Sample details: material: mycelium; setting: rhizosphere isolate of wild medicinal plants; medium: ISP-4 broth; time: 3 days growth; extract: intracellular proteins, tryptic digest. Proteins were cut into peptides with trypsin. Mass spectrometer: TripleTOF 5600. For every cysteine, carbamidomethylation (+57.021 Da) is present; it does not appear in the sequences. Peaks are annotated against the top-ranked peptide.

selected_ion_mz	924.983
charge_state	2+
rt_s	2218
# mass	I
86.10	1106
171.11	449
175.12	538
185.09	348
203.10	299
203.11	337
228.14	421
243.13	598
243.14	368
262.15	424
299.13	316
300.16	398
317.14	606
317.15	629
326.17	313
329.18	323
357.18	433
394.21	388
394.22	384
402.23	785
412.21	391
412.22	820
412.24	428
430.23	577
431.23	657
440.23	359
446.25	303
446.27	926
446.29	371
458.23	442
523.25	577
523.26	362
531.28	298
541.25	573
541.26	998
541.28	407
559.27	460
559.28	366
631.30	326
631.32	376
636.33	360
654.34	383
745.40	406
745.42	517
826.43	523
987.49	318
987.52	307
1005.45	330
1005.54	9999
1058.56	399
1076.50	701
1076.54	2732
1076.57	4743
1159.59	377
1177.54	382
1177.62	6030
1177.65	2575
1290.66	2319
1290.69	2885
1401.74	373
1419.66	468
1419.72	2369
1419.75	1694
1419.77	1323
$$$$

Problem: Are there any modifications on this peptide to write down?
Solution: Nope.

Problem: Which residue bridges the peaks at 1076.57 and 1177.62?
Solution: A residue mass of 101.05, that of threonine (T), matches the observed gap of 101.05.

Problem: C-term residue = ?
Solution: Arginine, written R.

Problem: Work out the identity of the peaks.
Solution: 175.12 -> y1 +R, 262.15 -> y2 +S, 446.27 -> y4 +AI, 745.42 -> y7 +GLE, 1005.54 -> y9 +PY, 1076.57 -> y10 +A, 1177.62 -> y11 +T, 1290.69 -> y12 +L, 1419.75 -> y13 +E, 203.10 -> b2 +TT, 317.14 -> b4 +GG, 430.23 -> b5 +L, 559.27 -> b6 +E, 987.52 -> y9-H2O, 1058.56 -> y10-H2O, 1159.59 -> y11-H2O, 1401.74 -> y13-H2O, 185.09 -> b2-H2O, 299.13 -> b4-H2O, 412.22 -> b5-H2O, 541.26 -> b6-H2O, 654.34 -> b7-H2O, 826.43 -> b9-H2O, 402.23 -> a5, 531.28 -> a6, 171.11 -> internal GL, 243.13 -> internal LE, 431.23 -> internal PYGL, 631.30 -> internal PYGLEA, 86.10 -> imm L/I

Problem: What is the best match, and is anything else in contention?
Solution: TTGGLELTAPYGLEAISR
How sure: 99%
Alternative assignments: none close

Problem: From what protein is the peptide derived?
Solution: Transcriptional regulator, AraC family (SGL43_02360, A0ABM9GVG1), residues 70 to 87; number of other genes with the same peptide: 1.

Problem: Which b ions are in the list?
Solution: b2, b4, b5 and b6.

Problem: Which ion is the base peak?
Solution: The peak at m/z 1005.54 belongs to y9, i.e. the last 9 residues (PYGLEAISR), charge 1+.